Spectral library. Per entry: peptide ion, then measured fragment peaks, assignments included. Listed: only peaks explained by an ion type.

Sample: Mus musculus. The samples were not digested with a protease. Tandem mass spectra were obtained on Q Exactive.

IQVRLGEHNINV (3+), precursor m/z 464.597
  m_z:101.070; ab:2.8; annotation:Imm-Q
  m_z:102.055; ab:5.1; annotation:Imm-E
  m_z:110.071; ab:20.7; annotation:Imm-H
  m_z:118.087; ab:8.5; annotation:y1
  m_z:215.103; ab:4.7; annotation:y2-NH3
  m_z:225.123; ab:3.9; annotation:b2-NH3
  m_z:232.129; ab:4.2; annotation:y2
  m_z:242.150; ab:8.0; annotation:b2
  m_z:467.266; ab:15.2; annotation:b8++
  m_z:637.850; ab:10.0; annotation:b11++
  m_z:796.468; ab:13.7; annotation:b7
  m_z:905.532; ab:15.5; annotation:a8
  m_z:933.524; ab:4.3; annotation:b8
  m_z:1019.576; ab:15.5; annotation:a9
  m_z:1029.556; ab:5.7; annotation:b9-H2O
  m_z:1030.542; ab:2.1; annotation:b9-NH3
  m_z:1033.553; ab:3.0; annotation:y9-H2O
  m_z:1034.539; ab:19.6; annotation:y9-NH3
  m_z:1047.568; ab:100.0; annotation:b9
  m_z:1150.623; ab:3.6; annotation:y10
  m_z:1257.658; ab:7.1; annotation:b11-NH3
  m_z:1261.663; ab:6.1; annotation:y11-NH3
Estimated confidence: confident